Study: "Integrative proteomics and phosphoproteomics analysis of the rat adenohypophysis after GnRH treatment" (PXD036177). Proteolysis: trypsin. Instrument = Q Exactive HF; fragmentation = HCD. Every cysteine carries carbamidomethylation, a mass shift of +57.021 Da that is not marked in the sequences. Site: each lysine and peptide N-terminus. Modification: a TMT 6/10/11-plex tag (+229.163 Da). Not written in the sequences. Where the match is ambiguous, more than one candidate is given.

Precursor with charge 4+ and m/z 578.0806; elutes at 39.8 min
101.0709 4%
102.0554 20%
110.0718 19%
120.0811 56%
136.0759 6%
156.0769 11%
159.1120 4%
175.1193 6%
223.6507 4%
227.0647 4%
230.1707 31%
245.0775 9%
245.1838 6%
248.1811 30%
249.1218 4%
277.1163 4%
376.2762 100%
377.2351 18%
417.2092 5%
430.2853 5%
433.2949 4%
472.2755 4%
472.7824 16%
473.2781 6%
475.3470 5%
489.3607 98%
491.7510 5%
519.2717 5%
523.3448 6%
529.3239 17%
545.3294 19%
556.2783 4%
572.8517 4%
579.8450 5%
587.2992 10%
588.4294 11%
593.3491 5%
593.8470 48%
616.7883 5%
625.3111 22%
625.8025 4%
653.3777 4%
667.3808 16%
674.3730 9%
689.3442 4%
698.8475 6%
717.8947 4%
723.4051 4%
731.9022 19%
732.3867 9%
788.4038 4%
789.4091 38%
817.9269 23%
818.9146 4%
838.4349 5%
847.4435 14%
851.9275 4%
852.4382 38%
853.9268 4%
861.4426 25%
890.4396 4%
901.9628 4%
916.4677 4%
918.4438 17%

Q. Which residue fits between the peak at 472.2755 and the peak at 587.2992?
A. Gap of 115.0237 observed, consistent with residue mass 115.0269 for aspartate (D).

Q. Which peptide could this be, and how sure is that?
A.
#1 NQDKLEFEDGSVLK: 0.99

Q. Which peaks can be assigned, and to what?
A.
* 101.0709 = Imm-Q
* 102.0554 = Imm-E
* 120.0811 = Imm-F
* 227.0647 = internal ED-H2O
* 230.1707 = whole tag
* 245.0775 = internal ED
* 245.1838 = y2++
* 249.1218 = internal EF-CO
* 277.1163 = internal EF
* 376.2762 = y1+
* 472.2755 = b2+
* 472.7824 = b4++
* 489.3607 = y2+
* 529.3239 = b5++
* 587.2992 = b3+
* 588.4294 = y3+
* 593.8470 = b6++
* 667.3808 = b7++
* 674.3730 = y10-H2O++
* 731.9022 = b8++
* 789.4091 = b9++
* 817.9269 = b10++
* 852.4382 = b11-H2O++
* 861.4426 = b11++

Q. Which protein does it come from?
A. Ubiquitin carboxyl-terminal hydrolase isozyme L1 (Uchl1, Q00981), residues 102 to 115.

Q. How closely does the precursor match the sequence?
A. From the calculated m/z, 578.0794, an error of +2.2 ppm follows.

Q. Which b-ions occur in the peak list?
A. b2, b3, b4, b5, b6, b7, b8, b9, b10 and b11.